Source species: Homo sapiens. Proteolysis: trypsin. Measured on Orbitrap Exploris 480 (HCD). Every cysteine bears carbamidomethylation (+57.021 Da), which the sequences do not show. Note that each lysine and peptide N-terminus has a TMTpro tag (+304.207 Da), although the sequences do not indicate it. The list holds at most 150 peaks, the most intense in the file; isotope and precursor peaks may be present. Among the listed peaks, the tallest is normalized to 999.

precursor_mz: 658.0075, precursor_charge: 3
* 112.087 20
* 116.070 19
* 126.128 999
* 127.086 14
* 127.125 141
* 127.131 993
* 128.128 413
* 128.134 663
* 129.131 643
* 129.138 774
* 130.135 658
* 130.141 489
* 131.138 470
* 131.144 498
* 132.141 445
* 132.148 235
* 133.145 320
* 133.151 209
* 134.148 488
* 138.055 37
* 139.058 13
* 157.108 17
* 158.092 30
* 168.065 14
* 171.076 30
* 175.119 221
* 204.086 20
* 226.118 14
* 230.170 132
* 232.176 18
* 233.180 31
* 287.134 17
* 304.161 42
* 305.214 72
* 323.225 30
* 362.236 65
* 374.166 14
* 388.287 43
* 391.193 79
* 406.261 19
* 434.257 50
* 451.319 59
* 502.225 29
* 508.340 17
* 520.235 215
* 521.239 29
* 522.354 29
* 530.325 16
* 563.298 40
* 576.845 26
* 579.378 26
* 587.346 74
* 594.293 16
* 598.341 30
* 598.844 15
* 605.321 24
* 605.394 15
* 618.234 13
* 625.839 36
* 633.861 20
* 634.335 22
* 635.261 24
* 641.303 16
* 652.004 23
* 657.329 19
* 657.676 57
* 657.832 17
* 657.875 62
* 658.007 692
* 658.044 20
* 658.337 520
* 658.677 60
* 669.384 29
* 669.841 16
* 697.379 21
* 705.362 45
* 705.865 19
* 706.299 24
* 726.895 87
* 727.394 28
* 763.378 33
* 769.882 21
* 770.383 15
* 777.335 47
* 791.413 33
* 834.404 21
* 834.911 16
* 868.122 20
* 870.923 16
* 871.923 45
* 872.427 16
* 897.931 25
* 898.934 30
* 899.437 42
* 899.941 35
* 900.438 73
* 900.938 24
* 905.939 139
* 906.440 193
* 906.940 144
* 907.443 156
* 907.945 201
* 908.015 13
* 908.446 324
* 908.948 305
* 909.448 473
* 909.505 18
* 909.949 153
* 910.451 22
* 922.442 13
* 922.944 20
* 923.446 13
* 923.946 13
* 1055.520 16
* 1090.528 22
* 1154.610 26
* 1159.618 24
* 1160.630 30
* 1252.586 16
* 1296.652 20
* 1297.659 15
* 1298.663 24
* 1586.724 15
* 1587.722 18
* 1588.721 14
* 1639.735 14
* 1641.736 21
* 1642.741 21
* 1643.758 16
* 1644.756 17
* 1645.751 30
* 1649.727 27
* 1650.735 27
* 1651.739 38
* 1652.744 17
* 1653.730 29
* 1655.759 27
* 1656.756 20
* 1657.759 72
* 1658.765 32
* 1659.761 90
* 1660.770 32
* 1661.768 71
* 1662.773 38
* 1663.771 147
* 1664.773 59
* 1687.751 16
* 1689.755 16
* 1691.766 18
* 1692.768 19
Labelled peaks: y1 +R = 175.12, y2 +E = 304.16, y3 +S = 391.19, y4 +E = 520.24, y5 +D = 635.26, y6 +A = 706.30, y7 +A = 777.34, y8^2+ +K = 605.32, y9^2+ +E = 669.84, y10^2+ +A = 705.36, y11^2+ +E = 769.88, b1 +E = 434.26, b2 +E = 563.30, b3 +A = 634.34, b4 +E = 763.38, b5^2+ +K = 598.34, b6^2+ +A = 633.86, b7^2+ +A = 669.38, b8^2+ +D = 726.90, b9^2+ +E = 791.41, y1-H2O = 157.11, y1-NH3 = 158.09, y2-NH3 = 287.13, y3-NH3 = 374.17, y4-H2O = 502.23, y5-NH3 = 618.23, a1 = 406.26, precursor-H2O^3+ = 652.00, precursor^3+ = 658.01, Imm-R-NH3 = 112.09, tag ion = 305.21, reporter = 126.13, reporter = 127.13, reporter = 127.13, reporter = 128.13, reporter = 128.13, reporter = 129.13, reporter = 129.14, reporter = 130.14, reporter = 130.14, reporter = 131.14, reporter = 131.14, reporter = 132.14, reporter = 132.15, reporter = 133.15, reporter = 133.15, reporter = 134.15, y4 isotope = 521.24, b5^2+ isotope = 598.84, precursor^3+ isotope = 658.34, precursor^3+ 2nd isotope = 658.68, y10^2+ isotope = 705.87, b8^2+ isotope = 727.39, y11^2+ isotope = 770.38
Ranking:
  EEAEKAADESER [0.99]
Mods: only the fixed ones | Elemental formula: C69[13C]14H136N18[15N]4O32 | Calculated mass: 1971.0042 Da | Error: -1.8 ppm | Intensity explained: 70% | Cleavage: one end was not made by the enzyme